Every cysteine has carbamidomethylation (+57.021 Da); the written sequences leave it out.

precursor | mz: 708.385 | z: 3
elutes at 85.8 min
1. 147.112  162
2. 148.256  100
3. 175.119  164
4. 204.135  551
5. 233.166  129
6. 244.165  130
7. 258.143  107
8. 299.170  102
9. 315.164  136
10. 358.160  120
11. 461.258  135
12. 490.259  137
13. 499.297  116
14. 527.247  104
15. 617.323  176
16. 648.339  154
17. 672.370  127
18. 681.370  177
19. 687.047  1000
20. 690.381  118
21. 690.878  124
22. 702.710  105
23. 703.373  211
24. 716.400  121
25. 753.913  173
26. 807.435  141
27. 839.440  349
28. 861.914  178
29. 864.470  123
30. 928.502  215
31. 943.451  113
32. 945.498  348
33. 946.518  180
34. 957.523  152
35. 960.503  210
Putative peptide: RPRPNVAEIM[+15.9949]NIVGNIEGK 90%
Mods: oxidation on M10
Calculated monoisotopic mass: 2122.1317 Da
Matched intensity: 45%
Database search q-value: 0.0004
Order taken from the database: R1-I12, G14-N15, I16-E17
Assigned peaks: [(147.112, "y1"), (204.135, "y2"), (315.164, "y3-H2O"), (617.323, "y6"), (687.047, "precursor-CH4SO^3+"), (702.710, "precursor-NH3^3+"), (716.400, "y7"), (753.913, "b13^2+"), (839.440, "b15^2+"), (960.503, "b17^2+")]

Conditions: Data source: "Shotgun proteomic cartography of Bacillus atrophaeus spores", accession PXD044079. The analysed material came from Bacillus atrophaeus ATCC 9372. Sample details: strain: ATCC 9372; material: spores; extract: SDS-PAGE single band, trypsin digest. Proteolysis was carried out with trypsin. Acquisition was done on Q Exactive HF.